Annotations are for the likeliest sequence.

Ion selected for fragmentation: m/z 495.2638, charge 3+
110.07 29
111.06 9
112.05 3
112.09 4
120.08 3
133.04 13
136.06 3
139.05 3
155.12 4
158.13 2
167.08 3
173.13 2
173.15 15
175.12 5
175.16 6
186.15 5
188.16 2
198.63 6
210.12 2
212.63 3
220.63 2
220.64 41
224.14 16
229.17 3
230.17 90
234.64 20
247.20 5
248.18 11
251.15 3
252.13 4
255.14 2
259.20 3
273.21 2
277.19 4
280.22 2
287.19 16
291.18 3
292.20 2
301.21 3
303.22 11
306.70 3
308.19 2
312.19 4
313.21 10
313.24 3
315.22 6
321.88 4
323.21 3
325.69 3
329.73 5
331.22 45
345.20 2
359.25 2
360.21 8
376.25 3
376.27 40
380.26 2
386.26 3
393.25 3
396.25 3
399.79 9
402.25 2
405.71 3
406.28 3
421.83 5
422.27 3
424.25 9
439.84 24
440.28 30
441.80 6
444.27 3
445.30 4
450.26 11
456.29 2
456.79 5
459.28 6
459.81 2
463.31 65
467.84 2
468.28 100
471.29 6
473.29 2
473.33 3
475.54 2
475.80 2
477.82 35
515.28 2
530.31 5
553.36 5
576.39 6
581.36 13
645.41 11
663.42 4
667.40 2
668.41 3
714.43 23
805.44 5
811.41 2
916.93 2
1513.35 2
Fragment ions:
y1: 376.27
y2: 463.31
y3: 576.39
b1: 331.22
b2: 468.28
b2^2: 234.64
b3: 581.36
b3^2: 291.18
y1-NH3: 359.25
y2-H2O: 445.30
y4-H3PO4: 645.41
y4-H3PO4^2: 323.21
y5-H3PO4: 805.44
b2-H2O: 450.26
b5-H3PO4^2: 405.71
a1: 303.22
a2: 440.28
a3: 553.36
int(HL): 251.15
immonium H: 110.07
immonium C(cam): 133.04
whole tag: 230.17
Candidate: [+229.1629]-THLC[+57.0215]S[+79.9663]LSK[+229.1629] (99%)
Modifications: a TMT 6/10/11-plex tag on the N-terminus, carbamidomethylation on C4, phosphorylation on S5 and a TMT 6/10/11-plex tag on K8
Formula: C55[13C]8H109N14[15N]2O20PS
Calculated monoisotopic mass: 1482.7671 Da
Error: +1.6 ppm
Matched intensity: 54%
Backbone bonds with an ion: 6 of 7

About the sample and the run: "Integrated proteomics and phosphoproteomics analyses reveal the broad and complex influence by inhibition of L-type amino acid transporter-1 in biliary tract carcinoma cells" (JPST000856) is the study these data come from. The biological source of the sample is Homo sapiens. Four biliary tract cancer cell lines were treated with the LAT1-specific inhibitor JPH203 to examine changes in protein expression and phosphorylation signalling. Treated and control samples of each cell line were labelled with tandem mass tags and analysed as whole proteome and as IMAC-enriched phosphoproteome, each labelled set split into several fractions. For digestion, trypsin was used. Mass spectrometer used: Q Exactive.